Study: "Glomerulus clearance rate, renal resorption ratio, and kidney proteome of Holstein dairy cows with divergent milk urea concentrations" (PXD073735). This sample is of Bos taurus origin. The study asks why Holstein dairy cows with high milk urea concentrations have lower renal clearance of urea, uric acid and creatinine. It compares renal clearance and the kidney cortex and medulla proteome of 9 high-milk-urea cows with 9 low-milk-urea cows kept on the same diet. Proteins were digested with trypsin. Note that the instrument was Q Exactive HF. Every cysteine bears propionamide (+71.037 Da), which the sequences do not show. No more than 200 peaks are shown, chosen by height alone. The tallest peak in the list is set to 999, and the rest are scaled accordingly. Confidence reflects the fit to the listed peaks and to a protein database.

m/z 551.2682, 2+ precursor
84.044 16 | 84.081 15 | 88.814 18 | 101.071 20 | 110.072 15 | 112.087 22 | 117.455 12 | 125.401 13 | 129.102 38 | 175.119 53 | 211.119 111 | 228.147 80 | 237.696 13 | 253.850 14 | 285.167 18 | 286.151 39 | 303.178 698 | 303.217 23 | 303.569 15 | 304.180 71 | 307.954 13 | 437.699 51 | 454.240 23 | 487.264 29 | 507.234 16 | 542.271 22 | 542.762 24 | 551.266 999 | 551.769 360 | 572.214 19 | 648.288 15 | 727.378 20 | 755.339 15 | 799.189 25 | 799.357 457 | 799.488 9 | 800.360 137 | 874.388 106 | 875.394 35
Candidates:
  ARPEETDQR (prob. 99%)
Elemental formula: C43H72N16O18 | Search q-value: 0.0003 | From protein: Glutamine--tRNA ligase (QARS1, Q3MHH4) | Position in protein: 194-202 | Residues the ladder does not order: A1-R2, P3-E4, E5-D7
Explained peaks: 175.119 [y_1 +R], 303.178 [y_2 +Q], 648.288 [y_5 +ETD], 874.388 [y_7 +PE], 437.699 [y_7++], 228.147 [b_2 +AR], 454.240 [b_4 +PE], 799.357 [b_7 +ETD], 285.167 [y_2-H2O], 286.151 [y_2-NH3], 507.234 [y_8-NH3++], 211.119 [b_2-NH3], 551.266 [precursor++], 84.044 [immonium E-H2O], 101.071 [immonium Q], 112.087 [immonium R-NH3], 304.180 [y_2 isotope], 551.769 [precursor++ isotope], 800.360 [b_7 isotope], 875.394 [y_7 isotope]